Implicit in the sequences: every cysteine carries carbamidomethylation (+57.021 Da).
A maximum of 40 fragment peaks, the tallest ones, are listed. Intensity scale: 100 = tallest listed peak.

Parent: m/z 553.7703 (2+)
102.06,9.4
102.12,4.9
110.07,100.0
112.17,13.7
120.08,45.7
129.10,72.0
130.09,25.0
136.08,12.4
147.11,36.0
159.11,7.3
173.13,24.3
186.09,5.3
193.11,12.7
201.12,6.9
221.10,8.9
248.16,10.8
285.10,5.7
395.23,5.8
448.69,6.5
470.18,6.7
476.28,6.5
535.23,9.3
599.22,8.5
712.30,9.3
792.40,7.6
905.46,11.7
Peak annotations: y1 (147.11) | y2 (248.16) | y3 (395.23) | b2 (285.10) | b4 (470.18) | b5 (599.22) | b6 (712.30) | y1-H2O (129.10) | y1-NH3 (130.09) | b2-CH4SO (221.10) | b5-CH4SO (535.23) | int NA (186.09) | Imm-E (102.06) | Imm-H (110.07) | Imm-F (120.08)
Candidate sequences: {"HM(+15.99)NAEIFTK": "99%"}
PTMs: oxidation on M2 | Formula: C48H75N13O15S | Share of listed intensity explained: 76% | Bond coverage: 6 of 8 | Protein match: Sporulation repeat-containing protein (TPE_1750, S6A8Q2) | Precursor neutral mass: 1105.526 Da | Stretches of unproven order: H1-M2, N3-A4

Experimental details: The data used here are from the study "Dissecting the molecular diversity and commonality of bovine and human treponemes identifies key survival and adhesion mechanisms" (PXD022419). The sample: organism: Treponema pedis; material: cell pellet. Enzyme used for proteolysis: trypsin. The mass spectrometer was Q Exactive.